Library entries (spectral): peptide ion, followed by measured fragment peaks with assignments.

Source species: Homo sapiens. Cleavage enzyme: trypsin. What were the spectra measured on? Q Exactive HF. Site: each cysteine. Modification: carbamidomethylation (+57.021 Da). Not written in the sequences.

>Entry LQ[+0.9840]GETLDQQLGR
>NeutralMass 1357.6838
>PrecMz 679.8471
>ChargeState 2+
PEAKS
[110.912,14]
[114.055,14]
[136.076,35]
[141.065,15]
[147.113,44]
[159.093,17]
[175.120,35] (y1+)
[187.072,20] (Q[+0.9840]G internal)
[187.108,17]
[203.067,20]
[215.139,100] (a2+)
[219.114,24]
[227.139,57]
[232.140,37] (y2+)
[240.134,17]
[242.148,18]
[243.134,57] (b2+)
[283.112,43]
[288.118,17] (GET internal)
[298.142,17]
[300.155,19] (b3+)
[361.199,63]
[388.259,16]
[429.201,20] (b4+)
[481.253,15]
[523.787,28]
[566.805,26]
[601.341,46] (y5+)
[620.278,47]
[708.901,14]
[716.371,81] (y6+)
[719.346,42]
[829.456,48] (y7+)
[858.458,18]
[884.437,17]
[930.508,74] (y8+)
[1045.574,35]
[1051.420,49]
[1116.571,84] (y10+)
[1132.607,60]
[1214.486,16]
[1246.613,21]
END
Probability correct: 0.98

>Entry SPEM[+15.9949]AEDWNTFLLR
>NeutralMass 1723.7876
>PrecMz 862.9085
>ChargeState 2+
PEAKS
[110.071,26]
[120.081,51] (imm F)
[129.102,77]
[133.041,18]
[136.075,66]
[147.113,51]
[157.097,67] (a2+)
[159.091,50] (imm W)
[169.134,28]
[175.119,100] (y1+)
[182.879,20]
[183.149,38]
[185.092,70] (b2+)
[197.129,31]
[200.138,39]
[201.122,35]
[211.144,23]
[227.101,31]
[227.366,31]
[233.166,21]
[242.152,25]
[253.097,63]
[255.516,17]
[274.187,21]
[288.204,35] (y2+)
[296.123,45] (b3-H2O+)
[314.137,45] (b3+)
[334.123,42]
[374.138,25] (PEM[+15.9949] internal)
[375.234,32]
[401.288,21] (y3+)
[482.261,22]
[571.313,23]
[654.307,41]
[688.361,19]
[748.400,90]
[763.442,35] (y6+)
[783.351,38]
[799.474,53]
[817.418,25]
[845.406,22]
[896.435,53]
[949.520,56] (y7+)
[1009.528,29]
[1045.466,20]
[1064.545,52] (y8+)
[1155.645,24]
[1170.539,20]
[1193.595,61] (y9+)
[1264.650,40] (y10+)
[1290.581,32]
[1306.653,46]
[1347.682,23]
[1393.697,59]
[1477.706,23]
END
Probability correct: 0.90

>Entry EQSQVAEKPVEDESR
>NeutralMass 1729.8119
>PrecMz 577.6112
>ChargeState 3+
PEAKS
[110.072,3]
[129.066,35]
[129.102,69]
[147.077,6]
[147.113,4]
[166.061,3]
[169.133,7]
[171.113,7] (VA internal)
[173.093,3]
[175.119,8] (y1+)
[212.103,8]
[216.097,30] (QS internal)
[226.117,4]
[227.384,3]
[239.095,5]
[240.098,33] (b2-H2O+)
[240.135,20] (EK-H2O internal)
[248.879,2]
[251.150,3]
[258.110,5] (b2+)
[258.143,4] (EK internal)
[262.151,16] (y2+)
[285.012,4]
[299.061,6]
[300.156,3] (VAE internal)
[307.458,3]
[315.167,8] (SQV internal)
[327.131,10] (b3-H2O+)
[335.148,5]
[344.155,5] (QSQ internal)
[355.070,13]
[391.193,13] (y3+)
[409.177,2]
[455.189,6] (b4-H2O+)
[457.232,3]
[470.258,4]
[470.547,2]
[492.211,3]
[506.222,9] (y4+)
[509.226,3]
[528.910,3]
[535.763,3] (y9-H2O++)
[544.763,3] (y9++)
[635.265,12] (y5+)
[693.848,3] (y12++)
[734.332,8] (y6+)
[831.383,100] (y7+)
[831.388,10]
[939.521,3]
[959.482,9] (y8+)
[959.487,11]
[1049.452,3]
[1088.523,8] (y9+)
[1159.555,16]
[1159.561,10] (y10+)
[1258.631,12] (y11+)
[1369.657,5] (y12-NH3+)
[1473.735,13]
END
Probability correct: 0.99

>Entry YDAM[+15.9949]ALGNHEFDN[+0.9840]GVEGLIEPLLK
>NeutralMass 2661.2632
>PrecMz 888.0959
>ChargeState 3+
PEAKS
[110.071,14] (imm H)
[120.081,9] (imm F)
[129.102,20] (y1-H2O+)
[136.076,73] (imm Y)
[136.088,5]
[138.055,12]
[147.113,18] (y1+)
[175.118,7]
[183.149,8] (PL-CO internal)
[187.071,5] (DA internal)
[201.123,4]
[211.144,15] (PL internal)
[219.079,16] (AM[+15.9949] internal)
[244.131,5]
[244.166,6]
[251.102,23] (a2+)
[260.197,25] (y2+)
[279.098,54] (b2+)
[279.134,5]
[290.117,11] (AM[+15.9949]A internal)
[309.129,4] (GNH internal)
[324.229,10] (PLL internal)
[334.106,10] (DAM[+15.9949] internal)
[340.189,4] (IEP internal)
[350.135,40] (b3+)
[387.162,6]
[405.143,10] (DAM[+15.9949]A internal)
[453.272,5] (LIEP internal)
[470.333,100] (y4+)
[497.168,12] (b4+)
[504.210,7] (b5-CH4SO+)
[568.209,9] (b5+)
[599.379,24] (y5+)
[617.291,5] (b6-CH4SO+)
[622.294,4]
[653.294,5] (a6+)
[681.291,6] (b6+)
[700.278,8]
[712.462,24] (y6+)
[813.353,6]
[825.542,8] (y7+)
[872.311,7]
[882.566,41] (y8+)
[884.387,6]
[919.863,4]
[928.398,5]
[1011.607,32] (y9+)
[1040.494,5]
[1054.461,5] (b10-CH4SO+)
[1100.453,5] (b10-H2O+)
[1102.478,6]
[1154.501,4]
[1167.697,14] (y11+)
[1193.102,4]
[1270.507,5]
[1282.727,14] (y12+)
[1380.551,5] (b12+)
[1397.764,9] (y13+)
[1544.818,6] (y14+)
[1552.593,6] (b14+)
[1674.891,4]
[1981.975,8] (y18+)
[2095.069,6] (y19+)
[2167.119,11]
END
Probability correct: 0.99